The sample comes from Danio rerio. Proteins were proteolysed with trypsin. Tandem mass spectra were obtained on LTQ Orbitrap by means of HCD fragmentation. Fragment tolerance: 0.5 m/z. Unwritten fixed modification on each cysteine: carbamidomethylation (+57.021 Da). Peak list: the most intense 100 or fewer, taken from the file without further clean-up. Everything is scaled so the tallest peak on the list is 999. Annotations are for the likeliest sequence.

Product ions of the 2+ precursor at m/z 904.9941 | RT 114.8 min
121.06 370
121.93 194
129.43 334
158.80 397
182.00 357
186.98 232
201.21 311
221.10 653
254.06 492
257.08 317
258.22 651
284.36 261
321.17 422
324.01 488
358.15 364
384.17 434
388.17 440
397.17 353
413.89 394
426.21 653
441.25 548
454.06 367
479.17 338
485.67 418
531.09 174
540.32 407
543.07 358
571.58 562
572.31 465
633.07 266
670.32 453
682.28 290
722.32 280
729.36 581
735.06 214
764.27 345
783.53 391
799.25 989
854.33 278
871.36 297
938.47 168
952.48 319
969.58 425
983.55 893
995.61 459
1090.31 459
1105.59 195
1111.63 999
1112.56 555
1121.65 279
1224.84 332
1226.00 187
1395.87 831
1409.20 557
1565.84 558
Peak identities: imm(W) (158.80); b3-NH3 (397.17); y4 (571.58); y5 (670.32); y6 (783.53); y7 (854.33); b8-NH3 (938.47); y8 (983.55); y9 (1111.63); y9 13C (1112.56); b10-H2O (1121.65); y10 (1224.84); y10 13C (1226.00); y12 (1395.87)
Assignment: QVWGNIQEALVPWLR
Confidence in the match: 0.99
Modifications: none
Mass error: +0.2 ppm
Matched intensity: 29%
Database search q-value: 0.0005
Residues whose order the peaks leave open: Q1-W3, G4-N5, P12-R15